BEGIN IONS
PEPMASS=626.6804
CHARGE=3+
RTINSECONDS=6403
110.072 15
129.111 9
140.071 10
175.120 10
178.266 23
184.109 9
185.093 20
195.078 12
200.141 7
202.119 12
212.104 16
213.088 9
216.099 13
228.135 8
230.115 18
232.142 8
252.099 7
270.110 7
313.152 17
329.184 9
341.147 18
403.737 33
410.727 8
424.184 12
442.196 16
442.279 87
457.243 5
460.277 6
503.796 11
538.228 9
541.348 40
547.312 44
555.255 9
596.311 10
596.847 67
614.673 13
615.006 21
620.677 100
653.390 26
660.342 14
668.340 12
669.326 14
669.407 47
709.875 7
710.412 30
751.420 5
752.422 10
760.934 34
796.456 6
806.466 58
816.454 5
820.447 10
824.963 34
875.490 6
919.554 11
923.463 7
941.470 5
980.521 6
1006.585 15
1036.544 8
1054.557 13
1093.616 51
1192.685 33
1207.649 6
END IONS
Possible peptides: {"QTGATNIVSSLHQVPIGR": "very strong, 99%"}
Formula: C80H136N26O26
Theoretical neutral mass: 1877.0119 Da
Precursor error: +4.0 ppm
Explained intensity: 82%
Protein match: Mannonate dehydratase (uxuAb, Q2K1T3)
Protein positions: 21-38
Neutral mass: 1877.019 Da
Peaks accounted for: 620.68 prec-18^3 | 442.28 y4 | 596.85 y11^2 | 806.47 y7 | 1093.62 y10 | 669.41 y6 | 547.31 y10^2 | 541.35 y5 | 760.93 y14^2 | 824.96 y16^2 | 403.74 y7^2 | 1192.69 y11 | 710.41 y13^2 | 653.39 y12^2 | 341.15 b4-17 | 230.12 b2 | 212.10 b2-18 | 442.20 b5-17 | 110.07 imm H | 1006.59 y9 | 660.34 b13-18^2 | 669.33 b7-17 | 216.10 internal-TN | 1054.56 b11-18 | 202.12 a2 | 668.34 b7-18 | 919.55 y8 | 503.80 y9^2 | 752.42 y14-17^2 | 175.12 y1 | 596.31 b12-18^2 | 213.09 b2-17 | 555.26 b6-18 | 329.18 internal-TNI | 228.14 internal-NI | 232.14 y2 | 709.88 b14-18^2 | 200.14 internal-NI-28 | 270.11 b3-17 | 875.49 y17^2 | 796.46 y15^2 | 460.28 y8^2 | 816.45 y16-17^2 | 941.47 b10-18

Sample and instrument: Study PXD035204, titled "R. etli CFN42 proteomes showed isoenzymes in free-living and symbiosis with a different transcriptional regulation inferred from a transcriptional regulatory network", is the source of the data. The specimen is from Rhizobium etli CFN 42. Sample details: strain: CFN42; material: bacteroids from root nodules; setting: symbiosis with Phaseolus vulgaris; time: 18 days post-inoculation. The peptides come from proteins digested with trypsin. The peptide ions were fragmented by HCD; the mass spectrometer was LTQ.